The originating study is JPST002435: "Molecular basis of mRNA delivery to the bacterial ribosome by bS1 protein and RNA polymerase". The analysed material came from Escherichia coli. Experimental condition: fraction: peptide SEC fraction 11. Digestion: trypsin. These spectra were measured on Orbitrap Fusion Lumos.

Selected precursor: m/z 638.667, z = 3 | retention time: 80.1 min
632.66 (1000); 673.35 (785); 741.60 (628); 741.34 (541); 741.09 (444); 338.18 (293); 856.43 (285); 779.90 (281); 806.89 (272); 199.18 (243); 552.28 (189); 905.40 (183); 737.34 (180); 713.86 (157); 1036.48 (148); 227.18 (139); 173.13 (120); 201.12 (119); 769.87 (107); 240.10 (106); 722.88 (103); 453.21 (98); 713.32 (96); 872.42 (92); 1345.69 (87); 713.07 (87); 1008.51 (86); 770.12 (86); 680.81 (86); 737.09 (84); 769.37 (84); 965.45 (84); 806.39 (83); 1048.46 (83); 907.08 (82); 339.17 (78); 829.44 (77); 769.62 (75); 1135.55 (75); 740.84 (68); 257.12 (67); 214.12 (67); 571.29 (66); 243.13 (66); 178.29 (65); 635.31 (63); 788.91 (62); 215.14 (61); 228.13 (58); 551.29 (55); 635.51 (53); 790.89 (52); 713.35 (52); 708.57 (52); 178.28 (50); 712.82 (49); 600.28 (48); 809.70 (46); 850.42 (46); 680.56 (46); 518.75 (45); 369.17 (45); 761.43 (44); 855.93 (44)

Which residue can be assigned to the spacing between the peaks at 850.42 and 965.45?
The spacing of 115.03 matches aspartate (D), whose residue mass is 115.03.

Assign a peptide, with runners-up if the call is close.
QQVNVPLVADIHFDYR - confident, 99%

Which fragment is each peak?
632.66 -> precursor-H2O(3+); 673.35 -> y11(2+); 338.18 -> y2; 779.90 -> y13(2+); 552.28 -> b5-NH3; 737.34 -> y5; 1036.48 -> y8; 240.10 -> b2-NH3; 722.88 -> y12(2+); 453.21 -> y3; 1345.69 -> y11; 965.45 -> y7; 339.17 -> b3-NH3; 829.44 -> y14(2+); 1135.55 -> y9; 257.12 -> b2; 214.12 -> internal-VN; 788.91 -> b14(2+); 228.13 -> internal-QV; 551.29 -> b5-H2O; 600.28 -> y4; 850.42 -> y6; 518.75 -> y8(2+); 369.17 -> y5(2+); 761.43 -> b7-H2O

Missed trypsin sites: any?
The peptide contains none.